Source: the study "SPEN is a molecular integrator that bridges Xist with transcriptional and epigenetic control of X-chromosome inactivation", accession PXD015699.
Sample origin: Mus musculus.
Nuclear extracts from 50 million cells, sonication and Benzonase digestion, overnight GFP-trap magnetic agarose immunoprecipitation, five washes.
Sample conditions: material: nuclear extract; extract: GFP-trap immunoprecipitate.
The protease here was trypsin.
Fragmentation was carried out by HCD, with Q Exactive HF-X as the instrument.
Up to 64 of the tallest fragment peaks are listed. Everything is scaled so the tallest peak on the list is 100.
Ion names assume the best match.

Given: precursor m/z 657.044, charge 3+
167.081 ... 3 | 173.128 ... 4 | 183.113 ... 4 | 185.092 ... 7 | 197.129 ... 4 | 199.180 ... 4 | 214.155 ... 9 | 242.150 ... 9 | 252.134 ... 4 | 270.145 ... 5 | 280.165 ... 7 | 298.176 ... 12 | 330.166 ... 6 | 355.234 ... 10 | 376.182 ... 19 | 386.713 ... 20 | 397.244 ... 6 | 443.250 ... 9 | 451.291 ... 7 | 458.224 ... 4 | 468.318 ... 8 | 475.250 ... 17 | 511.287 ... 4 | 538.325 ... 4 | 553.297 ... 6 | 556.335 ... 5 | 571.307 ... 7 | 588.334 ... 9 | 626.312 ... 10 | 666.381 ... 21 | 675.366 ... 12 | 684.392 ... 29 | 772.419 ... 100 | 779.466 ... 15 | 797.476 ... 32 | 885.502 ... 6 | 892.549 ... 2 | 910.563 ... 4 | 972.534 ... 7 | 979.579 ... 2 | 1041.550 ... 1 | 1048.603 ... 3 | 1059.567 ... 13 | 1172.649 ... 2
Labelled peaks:
* 167.08 = int PS-H2O
* 185.09 = int PS
* 214.16 = a2
* 242.15 = b2
* 280.17 = int SLP-H2O
* 298.18 = int SLP
* 330.17 = int ISE
* 355.23 = b3
* 376.18 = y3
* 386.71 = y7(2+)
* 397.24 = int PSIV
* 443.25 = y8(2+)
* 451.29 = b4-NH3
* 458.22 = y4-NH3
* 468.32 = b4
* 475.25 = y4
* 511.29 = int PSIVN
* 538.33 = b5-NH3
* 571.31 = y5-NH3
* 588.33 = y5
* 626.31 = int PSIVND
* 666.38 = b6-H2O
* 675.37 = y6
* 684.39 = b6
* 772.42 = y7
* 779.47 = b7-H2O
* 797.48 = b7
* 885.50 = y8
* 892.55 = b8-H2O
* 910.56 = b8
* 972.53 = y9
* 979.58 = b9-H2O
* 1041.55 = y10-H2O
* 1059.57 = y10
* 1172.65 = y11
Proposed peptide: QIIISEIISSLPSIVNDK
Assignment confidence: 99%
Modifications: none
Elemental formula: C88H153N21O29
Calculated mass: 1968.1143 Da
Bonds covered: 13 of 17
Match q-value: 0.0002
Source protein: Pumilio homolog 3 (Pum3, Q8BKS9)
Protein positions: 418-435
Protein's organism: Mus musculus
Precursor neutral mass: 1968.110 Da